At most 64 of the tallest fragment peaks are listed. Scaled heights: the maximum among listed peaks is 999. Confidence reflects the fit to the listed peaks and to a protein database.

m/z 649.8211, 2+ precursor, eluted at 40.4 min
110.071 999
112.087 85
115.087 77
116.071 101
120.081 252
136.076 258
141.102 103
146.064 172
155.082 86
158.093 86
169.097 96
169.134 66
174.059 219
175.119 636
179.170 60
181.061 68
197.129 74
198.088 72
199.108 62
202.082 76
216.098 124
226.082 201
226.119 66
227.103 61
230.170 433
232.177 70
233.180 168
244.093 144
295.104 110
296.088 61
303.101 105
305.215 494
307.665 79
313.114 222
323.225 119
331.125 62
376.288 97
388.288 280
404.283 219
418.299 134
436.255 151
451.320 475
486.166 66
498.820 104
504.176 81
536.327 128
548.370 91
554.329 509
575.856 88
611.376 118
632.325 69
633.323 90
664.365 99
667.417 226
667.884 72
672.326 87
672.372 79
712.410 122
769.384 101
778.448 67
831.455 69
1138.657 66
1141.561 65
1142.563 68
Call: [+42.0106]-MENSQLCK[+304.2071] (99%)
Chemical formula: C47[13C]7H92N12[15N]2O18S2
Calculated monoisotopic mass: 1297.6331 Da
Precursor mass error: -4.2 ppm
Share of listed intensity explained: 24%
Cleavages seen: 6 of 7
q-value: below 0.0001
From protein: Heterogeneous nuclear ribonucleoprotein A0 (HNRNPA0, Q13151)
Location: 1-8
Protein's organism: Homo sapiens
Order taken from the database: N3-S4
Fragment annotation: 146.064: a1+, 174.059: b1+, 303.101: b2+, 305.215: whole tag, 451.320: y1+, 486.166: b4-H2O+, 504.176: b4+, 554.329: y2+, 667.417: y3+, 778.448: y4-NH3+

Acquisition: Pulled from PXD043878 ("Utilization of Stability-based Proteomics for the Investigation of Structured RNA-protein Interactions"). Biological source: Homo sapiens. Sample conditions: strain: LNCaP; material: nuclear lysate. Proteins were proteolysed with trypsin. Peptides were fragmented with HCD and the spectra were recorded on Orbitrap Exploris 480.